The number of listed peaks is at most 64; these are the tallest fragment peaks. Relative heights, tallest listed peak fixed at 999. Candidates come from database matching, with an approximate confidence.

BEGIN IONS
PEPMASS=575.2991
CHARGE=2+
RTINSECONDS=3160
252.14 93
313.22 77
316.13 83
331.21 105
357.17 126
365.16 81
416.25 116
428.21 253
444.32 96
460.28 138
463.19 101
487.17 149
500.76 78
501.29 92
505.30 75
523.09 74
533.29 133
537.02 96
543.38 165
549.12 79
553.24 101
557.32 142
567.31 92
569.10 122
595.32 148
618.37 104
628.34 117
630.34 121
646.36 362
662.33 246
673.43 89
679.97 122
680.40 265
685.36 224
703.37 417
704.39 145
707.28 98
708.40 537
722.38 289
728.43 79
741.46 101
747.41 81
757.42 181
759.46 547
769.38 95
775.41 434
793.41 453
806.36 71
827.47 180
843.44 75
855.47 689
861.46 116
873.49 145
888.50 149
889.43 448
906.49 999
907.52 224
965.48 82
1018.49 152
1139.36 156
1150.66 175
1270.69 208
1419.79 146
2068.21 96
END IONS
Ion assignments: 313.22 = LAK internal, 357.17 = b3+, 428.21 = b4+, 460.28 = LAKF internal, 463.19 = FWE internal, 500.76 = b8-H2O++, 685.36 = b6-H2O+, 703.37 = b6+, 704.39 = y5-H2O+, 722.38 = y5+, 775.41 = y6-H2O+, 793.41 = y6+, 888.50 = y7-H2O+, 889.43 = b7+, 906.49 = y7+, 1018.49 = b8+
Sequence: DQLAKFWEL
Confidence: 50%
Not ruled out: DQIAKFWEI 50%
I/L variants: identical fragment masses.

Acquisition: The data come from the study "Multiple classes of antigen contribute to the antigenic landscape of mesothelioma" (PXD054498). Sample organism: Homo sapiens. Sample details: material: pleural effusion cells; clinical group: epithelioid malignant pleural mesothelioma; extract: HLA class I peptides (W6/32 immunoprecipitation). No protease step here; the peptides were measured undigested. Note that the instrument was Bruker Daltonics timsTOF series.